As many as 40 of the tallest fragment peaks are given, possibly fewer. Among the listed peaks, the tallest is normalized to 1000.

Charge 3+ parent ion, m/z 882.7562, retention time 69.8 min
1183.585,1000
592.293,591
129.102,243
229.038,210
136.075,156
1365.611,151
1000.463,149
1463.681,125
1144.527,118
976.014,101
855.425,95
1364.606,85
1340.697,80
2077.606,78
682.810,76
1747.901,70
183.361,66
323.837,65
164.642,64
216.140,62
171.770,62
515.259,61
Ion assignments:
515.26: y9 2+
1183.59: y11
592.29: y11 2+
1000.46: b10
1144.53: b12
1364.61: b14
682.81: b14 2+
1463.68: b15
136.08: Imm-Y
Ranking:
  KAENNSEVGASGYGVPGPTWDRGANL | 60%
  other | 40%
Observed mass: 2645.247 Da

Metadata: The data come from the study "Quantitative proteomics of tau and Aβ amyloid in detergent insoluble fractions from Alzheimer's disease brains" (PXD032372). The sample comes from Homo sapiens. Conditions of this sample: material: frontal cortex; clinical group: Alzheimer's disease. Digestion protease: Lys-N. Which instrument and fragmentation? Orbitrap Eclipse and HCD.